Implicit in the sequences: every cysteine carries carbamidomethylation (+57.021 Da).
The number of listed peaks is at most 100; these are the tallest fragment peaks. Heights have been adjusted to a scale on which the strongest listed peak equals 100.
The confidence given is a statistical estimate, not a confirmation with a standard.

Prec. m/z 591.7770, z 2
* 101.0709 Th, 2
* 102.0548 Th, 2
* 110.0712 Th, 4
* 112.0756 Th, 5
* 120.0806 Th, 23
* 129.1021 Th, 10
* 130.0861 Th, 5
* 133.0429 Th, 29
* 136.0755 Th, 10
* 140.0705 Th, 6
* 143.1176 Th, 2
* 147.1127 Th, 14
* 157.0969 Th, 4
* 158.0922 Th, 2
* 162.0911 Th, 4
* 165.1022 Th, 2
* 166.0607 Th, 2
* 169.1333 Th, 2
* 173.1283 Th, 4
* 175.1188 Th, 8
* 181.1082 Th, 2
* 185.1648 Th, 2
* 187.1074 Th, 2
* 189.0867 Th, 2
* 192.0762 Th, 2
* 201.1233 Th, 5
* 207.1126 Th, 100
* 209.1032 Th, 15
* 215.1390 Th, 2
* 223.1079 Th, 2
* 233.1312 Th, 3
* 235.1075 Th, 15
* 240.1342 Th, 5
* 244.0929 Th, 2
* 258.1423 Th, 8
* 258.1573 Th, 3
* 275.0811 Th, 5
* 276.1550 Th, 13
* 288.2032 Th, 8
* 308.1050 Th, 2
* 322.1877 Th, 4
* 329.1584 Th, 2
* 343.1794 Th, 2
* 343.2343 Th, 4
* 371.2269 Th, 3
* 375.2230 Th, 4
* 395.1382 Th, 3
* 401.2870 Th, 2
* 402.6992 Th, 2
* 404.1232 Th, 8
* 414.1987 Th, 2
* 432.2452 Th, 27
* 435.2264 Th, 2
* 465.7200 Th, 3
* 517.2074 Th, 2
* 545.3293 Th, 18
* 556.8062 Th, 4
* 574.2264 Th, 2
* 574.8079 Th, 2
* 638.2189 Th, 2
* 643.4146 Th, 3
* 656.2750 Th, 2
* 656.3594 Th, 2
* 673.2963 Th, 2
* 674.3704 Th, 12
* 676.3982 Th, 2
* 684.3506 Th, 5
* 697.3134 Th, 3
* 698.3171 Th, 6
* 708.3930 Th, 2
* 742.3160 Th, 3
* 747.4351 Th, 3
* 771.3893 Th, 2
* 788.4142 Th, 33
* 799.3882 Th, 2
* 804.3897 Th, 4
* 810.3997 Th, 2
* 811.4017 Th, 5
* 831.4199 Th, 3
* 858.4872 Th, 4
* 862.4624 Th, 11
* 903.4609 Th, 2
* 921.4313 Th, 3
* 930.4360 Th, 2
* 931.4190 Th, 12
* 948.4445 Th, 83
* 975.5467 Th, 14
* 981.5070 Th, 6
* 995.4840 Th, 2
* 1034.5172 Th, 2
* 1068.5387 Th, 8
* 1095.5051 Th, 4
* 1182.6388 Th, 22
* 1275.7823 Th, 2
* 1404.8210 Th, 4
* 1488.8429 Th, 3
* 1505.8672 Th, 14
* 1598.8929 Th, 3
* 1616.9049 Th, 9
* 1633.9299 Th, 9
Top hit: SFCNEIGVEK (confidence 0.99)
Modified residues: only the fixed ones | Calculated mass: 1181.5387 Da | Mass error: +0.7 ppm | Cleavages seen: 9 of 9 | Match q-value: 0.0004 | Source protein: Zinc-finger homeodomain protein 9-like (LOC104235763, A0A1U7X6Z9) | Neutral mass: 1181.539 Da
Peak identities: [(147.11, "y1+"), (276.16, "y2+"), (375.22, "y3+"), (432.25, "y4+"), (545.33, "y5+"), (674.37, "y6+"), (788.41, "y7+"), (948.44, "y8+"), (1095.51, "y9+"), (235.11, "b2+"), (395.14, "b3+"), (638.22, "b5+"), (129.10, "y1-H2O+"), (130.09, "y1-NH3+"), (258.14, "y2-H2O+"), (656.36, "y6-H2O+"), (771.39, "y7-NH3+"), (930.44, "y8-H2O+"), (931.42, "y8-NH3+"), (465.72, "y8-H2O++"), (207.11, "a2+"), (157.10, "internal-GV"), (244.09, "internal-NE"), (275.08, "internal-CN"), (308.11, "internal-FC"), (404.12, "internal-CNE"), (414.20, "internal-NEIG"), (517.21, "internal-CNEI"), (102.05, "Imm-E"), (120.08, "Imm-F"), (133.04, "Imm-C(cam)")]

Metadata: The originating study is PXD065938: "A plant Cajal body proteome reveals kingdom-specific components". The sample originates from Nicotiana benthamiana. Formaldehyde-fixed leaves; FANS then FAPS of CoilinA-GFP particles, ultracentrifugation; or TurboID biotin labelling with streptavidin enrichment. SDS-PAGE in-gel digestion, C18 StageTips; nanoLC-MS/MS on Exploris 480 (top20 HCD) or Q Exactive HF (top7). Experimental condition: material: leaf nuclear fractions and isolated Cajal bodies; extract: fluorescence-activated sorted nuclei and particles, crosslink reversed; method: label-free, Orbitrap Exploris 480, top20 HCD; pooled peak list. Digested with trypsin. Note that fragments of known charge are reported as if singly charged.